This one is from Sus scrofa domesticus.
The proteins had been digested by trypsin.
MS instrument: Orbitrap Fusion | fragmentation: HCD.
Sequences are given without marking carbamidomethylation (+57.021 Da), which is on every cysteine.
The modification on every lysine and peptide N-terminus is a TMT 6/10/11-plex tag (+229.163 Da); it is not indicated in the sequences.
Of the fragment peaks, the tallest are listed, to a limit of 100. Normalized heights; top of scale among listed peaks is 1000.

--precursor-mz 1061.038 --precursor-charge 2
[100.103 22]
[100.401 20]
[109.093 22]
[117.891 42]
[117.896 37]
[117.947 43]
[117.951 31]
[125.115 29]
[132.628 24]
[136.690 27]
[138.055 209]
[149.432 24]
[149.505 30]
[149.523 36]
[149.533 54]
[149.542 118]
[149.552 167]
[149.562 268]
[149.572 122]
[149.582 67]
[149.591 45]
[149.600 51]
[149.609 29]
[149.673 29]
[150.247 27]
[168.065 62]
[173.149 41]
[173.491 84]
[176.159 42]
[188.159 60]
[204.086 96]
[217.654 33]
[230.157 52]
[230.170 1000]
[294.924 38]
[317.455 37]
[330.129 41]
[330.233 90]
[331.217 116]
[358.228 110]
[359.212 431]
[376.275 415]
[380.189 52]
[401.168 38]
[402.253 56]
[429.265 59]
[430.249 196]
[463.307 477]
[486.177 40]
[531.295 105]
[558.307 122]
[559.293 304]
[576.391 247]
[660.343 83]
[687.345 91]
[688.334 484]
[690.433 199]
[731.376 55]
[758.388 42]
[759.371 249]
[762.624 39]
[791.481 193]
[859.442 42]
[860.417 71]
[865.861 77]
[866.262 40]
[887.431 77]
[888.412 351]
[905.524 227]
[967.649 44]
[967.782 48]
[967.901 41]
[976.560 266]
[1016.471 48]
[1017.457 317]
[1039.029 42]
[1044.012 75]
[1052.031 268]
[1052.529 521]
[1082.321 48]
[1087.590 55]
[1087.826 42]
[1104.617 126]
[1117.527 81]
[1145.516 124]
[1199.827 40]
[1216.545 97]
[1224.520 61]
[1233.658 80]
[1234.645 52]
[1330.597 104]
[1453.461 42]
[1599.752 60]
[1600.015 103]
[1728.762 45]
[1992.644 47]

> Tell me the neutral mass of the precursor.
By the relation M = (m/z − 1.00728) × 2, M is 2120.061 Da.

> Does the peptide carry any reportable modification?
Yes, namely deamidation on Q1.

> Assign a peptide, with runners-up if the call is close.
Q[Deamidated]AEEAEEQANTNLSK [0.99]

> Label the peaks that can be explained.
y1 (376.275) | y2 (463.307) | y3 (576.391) | y4 (690.433) | y5 (791.481) | y6 (905.524) | y7 (976.560) | y8 (1104.617) | y9 (1233.658) | b1 (359.212) | b2 (430.249) | b3 (559.293) | b4 (688.334) | b5 (759.371) | b6 (888.412) | b7 (1017.457) | b8 (1145.516) | b9 (1216.545) | b10 (1330.597) | y8-NH3 (1087.590) | b14-NH3 (1728.762) | a1 (331.217) | a2 (402.253) | a3 (531.295) | a4 (660.343) | a5 (731.376) | a6 (860.417) | precursor-H2O(2+) (1052.031) | precursor-NH3(2+) (1052.529) | int. AEE (330.129) | int. AEEA (401.168) | cleaved tag (230.170)

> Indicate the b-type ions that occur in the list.
b1, b2, b3, b4, b5, b6, b7, b8, b9 and b10.

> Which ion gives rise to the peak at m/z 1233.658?
For m/z 1233.658, the assignment is y9: the last 9 residues (EQANTNLSK), charge 1+.

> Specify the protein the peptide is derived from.
Myosin-7 (MYH7, P79293), residues 1881 to 1895; number of other genes with the same peptide: 21.